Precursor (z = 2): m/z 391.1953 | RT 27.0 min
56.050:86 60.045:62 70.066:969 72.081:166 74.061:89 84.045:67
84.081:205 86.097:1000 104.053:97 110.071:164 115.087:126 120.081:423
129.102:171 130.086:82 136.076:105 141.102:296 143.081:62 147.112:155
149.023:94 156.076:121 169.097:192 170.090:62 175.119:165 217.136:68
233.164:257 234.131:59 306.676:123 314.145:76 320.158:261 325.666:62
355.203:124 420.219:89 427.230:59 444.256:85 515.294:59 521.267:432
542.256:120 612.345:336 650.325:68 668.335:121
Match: AAPDITGH
Probability: 0.80
Competing matches: none in contention
Peak assignments:
* 156.08 = y1
* 314.15 = y3
* 427.23 = y4
* 542.26 = y5
* 320.16 = y6++
* 143.08 = b2
* 115.09 = a2
* 141.10 = int(AP-CO)
* 169.10 = int(AP)
* 70.07 = Imm-P
* 74.06 = Imm-T
* 86.10 = Imm-L/I
* 110.07 = Imm-H

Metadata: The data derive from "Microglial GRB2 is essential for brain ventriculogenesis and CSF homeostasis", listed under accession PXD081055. Source organism: Mus musculus. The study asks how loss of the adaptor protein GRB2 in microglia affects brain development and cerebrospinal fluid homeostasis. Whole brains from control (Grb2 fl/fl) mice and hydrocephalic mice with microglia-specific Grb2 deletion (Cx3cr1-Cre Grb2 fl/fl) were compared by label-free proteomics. Conditions of this sample: material: whole brain; genotype: microglia-specific Grb2 knockout (Cx3cr1-Cre Grb2 fl/fl); health: hydrocephalus. The protein sample was treated with trypsin for digestion. Acquisition details: instrument Q Exactive Plus, fragmentation HCD.